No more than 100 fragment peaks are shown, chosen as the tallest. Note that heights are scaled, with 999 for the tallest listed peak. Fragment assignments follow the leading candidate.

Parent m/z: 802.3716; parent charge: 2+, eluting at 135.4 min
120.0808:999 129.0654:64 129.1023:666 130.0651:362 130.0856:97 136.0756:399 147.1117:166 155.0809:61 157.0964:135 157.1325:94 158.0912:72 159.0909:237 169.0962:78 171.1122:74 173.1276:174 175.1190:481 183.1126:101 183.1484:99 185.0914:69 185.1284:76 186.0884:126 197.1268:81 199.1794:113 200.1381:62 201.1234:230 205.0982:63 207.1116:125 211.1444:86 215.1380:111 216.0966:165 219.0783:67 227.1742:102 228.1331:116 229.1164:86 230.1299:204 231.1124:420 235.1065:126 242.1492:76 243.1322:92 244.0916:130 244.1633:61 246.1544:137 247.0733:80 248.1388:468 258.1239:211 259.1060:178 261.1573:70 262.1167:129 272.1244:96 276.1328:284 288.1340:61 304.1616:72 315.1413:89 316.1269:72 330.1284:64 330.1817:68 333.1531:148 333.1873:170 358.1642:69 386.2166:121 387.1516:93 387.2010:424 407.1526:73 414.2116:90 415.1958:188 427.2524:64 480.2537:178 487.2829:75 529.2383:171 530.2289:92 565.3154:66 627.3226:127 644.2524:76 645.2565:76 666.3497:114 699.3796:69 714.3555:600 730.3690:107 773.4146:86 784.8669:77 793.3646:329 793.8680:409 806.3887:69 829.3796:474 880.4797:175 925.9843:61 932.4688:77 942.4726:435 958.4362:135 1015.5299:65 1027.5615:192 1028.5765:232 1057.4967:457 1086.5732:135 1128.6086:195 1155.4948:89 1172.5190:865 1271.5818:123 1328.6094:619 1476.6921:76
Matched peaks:
120.0808 → imm F
129.1023 → internal-GV-CO
157.0964 → internal-GV
158.0912 → y1-NH3
175.1190 → y1
201.1234 → internal-DL-CO
205.0982 → internal-FG
207.1116 → internal-SF-CO
229.1164 → internal-DL
235.1065 → internal-SF
246.1544 → y2
248.1388 → a2
258.1239 → b2-H2O
259.1060 → b2-NH3
272.1244 → internal-GVD
276.1328 → b2
315.1413 → b3-H2O
316.1269 → b3-NH3
330.1284 → internal-VDD
333.1531 → b3
333.1873 → y3
387.1516 → internal-GVDD
414.2116 → b4-H2O
415.1958 → y7++
480.2537 → y4
529.2383 → b5-H2O
530.2289 → b5-NH3
627.3226 → y5
645.2565 → b6-NH3
714.3555 → y6
793.3646 → precursor-H2O++
793.8680 → precursor-NH3++
829.3796 → y7
942.4726 → y8
1057.4967 → y9
1155.4948 → y10-NH3
1172.5190 → y10
1328.6094 → y12
Ranked matches:
1. QFGVDDLDSFFSAR 0.99
Modified residues: none
Calculated mass: 1602.7314 Da
Intensity explained: 57%
Bonds covered: 12 of 13
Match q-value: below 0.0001

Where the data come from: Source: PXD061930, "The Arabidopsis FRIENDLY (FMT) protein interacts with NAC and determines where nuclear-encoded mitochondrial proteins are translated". The biological source of the sample is Arabidopsis thaliana. Experimental condition: material: seedlings; time: 8 days growth, 6 h biotin labelling; medium: liquid medium; extract: streptavidin-purified biotinylated proteins, on-bead trypsin digest. The peptides come from proteins digested with trypsin. Instrument of acquisition: Q Exactive Plus.